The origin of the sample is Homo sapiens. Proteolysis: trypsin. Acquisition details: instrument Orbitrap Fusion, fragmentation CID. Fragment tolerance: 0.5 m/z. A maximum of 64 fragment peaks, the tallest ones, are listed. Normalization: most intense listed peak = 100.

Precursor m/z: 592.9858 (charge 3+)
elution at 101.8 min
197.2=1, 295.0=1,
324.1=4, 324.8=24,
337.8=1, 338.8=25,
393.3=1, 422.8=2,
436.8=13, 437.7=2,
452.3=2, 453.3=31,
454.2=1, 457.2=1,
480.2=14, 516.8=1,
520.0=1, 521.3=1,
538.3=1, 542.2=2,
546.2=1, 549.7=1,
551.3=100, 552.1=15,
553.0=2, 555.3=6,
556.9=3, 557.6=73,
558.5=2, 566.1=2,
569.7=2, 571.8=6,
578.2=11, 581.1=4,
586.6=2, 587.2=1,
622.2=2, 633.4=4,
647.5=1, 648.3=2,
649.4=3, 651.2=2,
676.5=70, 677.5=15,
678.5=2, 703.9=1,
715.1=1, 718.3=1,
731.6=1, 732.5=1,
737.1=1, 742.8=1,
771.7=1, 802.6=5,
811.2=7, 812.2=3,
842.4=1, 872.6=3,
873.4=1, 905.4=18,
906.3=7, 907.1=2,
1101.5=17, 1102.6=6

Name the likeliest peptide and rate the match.
[TMT6plex]-LHPVPVPADWM[Oxidation]NR
Chance of being right: 99%

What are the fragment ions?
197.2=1 n/a, 295.0=1 n/a,
324.1=4 n/a, 324.8=24 n/a,
337.8=1 n/a, 338.8=25 b(4)^2,
393.3=1 n/a, 422.8=2 n/a,
436.8=13 b(6)^2, 437.7=2 n/a,
452.3=2 n/a, 453.3=31 y(7)^2,
454.2=1 n/a, 457.2=1 n/a,
480.2=14 b(2), 516.8=1 n/a,
520.0=1 n/a, 521.3=1 n/a,
538.3=1 n/a, 542.2=2 n/a,
546.2=1 n/a, 549.7=1 n/a,
551.3=100 y(9)^2, 552.1=15 n/a,
553.0=2 n/a, 555.3=6 n/a,
556.9=3 n/a, 557.6=73 n/a,
558.5=2 n/a, 566.1=2 n/a,
569.7=2 n/a, 571.8=6 n/a,
578.2=11 b(9)^2, 581.1=4 n/a,
586.6=2 n/a, 587.2=1 n/a,
622.2=2 n/a, 633.4=4 n/a,
647.5=1 n/a, 648.3=2 n/a,
649.4=3 y(11)^2, 651.2=2 n/a,
676.5=70 b(4), 677.5=15 b(4) isotope,
678.5=2 n/a, 703.9=1 n/a,
715.1=1 n/a, 718.3=1 n/a,
731.6=1 n/a, 732.5=1 n/a,
737.1=1 n/a, 742.8=1 n/a,
771.7=1 n/a, 802.6=5 n/a,
811.2=7 n/a, 812.2=3 n/a,
842.4=1 n/a, 872.6=3 b(6),
873.4=1 b(6) isotope, 905.4=18 y(7),
906.3=7 y(7) isotope, 907.1=2 n/a,
1101.5=17 y(9), 1102.6=6 y(9) isotope

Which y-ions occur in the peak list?
y7, y9 and y11.

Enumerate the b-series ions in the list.
b2, b4, b6 and b9.

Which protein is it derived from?
Neurogenic locus notch homolog protein 2 (NOTCH2, Q04721), residues 2244 to 2256.